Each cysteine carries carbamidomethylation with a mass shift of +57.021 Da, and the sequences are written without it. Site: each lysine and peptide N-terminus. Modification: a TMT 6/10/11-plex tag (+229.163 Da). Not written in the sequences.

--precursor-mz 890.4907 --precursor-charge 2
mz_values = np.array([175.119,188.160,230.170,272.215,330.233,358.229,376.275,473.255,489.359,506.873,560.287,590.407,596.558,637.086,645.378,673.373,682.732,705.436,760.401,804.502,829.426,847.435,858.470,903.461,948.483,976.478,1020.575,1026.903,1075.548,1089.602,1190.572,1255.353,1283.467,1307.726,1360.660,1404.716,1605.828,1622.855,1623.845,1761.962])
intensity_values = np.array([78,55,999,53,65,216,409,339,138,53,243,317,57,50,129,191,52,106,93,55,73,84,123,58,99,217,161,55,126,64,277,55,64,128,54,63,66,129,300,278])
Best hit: QDSLSSEVDTLK
Confidence: almost certain, 99%
Lower-ranked matches: nothing close
Elemental formula: C70[13C]8H132N16[15N]2O28
Cleavages seen: 11 of 11
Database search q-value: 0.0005
Observed mass: 1778.967 Da
Stretches of unproven order: none
Fragment matches: 230.170 intact tag | 330.233 a1 | 358.229 b1 | 376.275 y1 | 473.255 b2 | 489.359 y2 | 560.287 b3 | 590.407 y3 | 645.378 a4 | 673.373 b4 | 705.436 y4 | 760.401 b5 | 804.502 y5 | 829.426 b6-H2O | 847.435 b6 | 948.483 a7 | 976.478 b7 | 1020.575 y7 | 1075.548 b8 | 1089.602 y8-H2O | 1190.572 b9 | 1307.726 y10 | 1404.716 b11

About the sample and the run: Taxonomy: Mus musculus. Sample conditions: strain: C57BL/6J; genotype: wild type. Proteins were cut into peptides with trypsin. Acquisition was done on Orbitrap Fusion Lumos.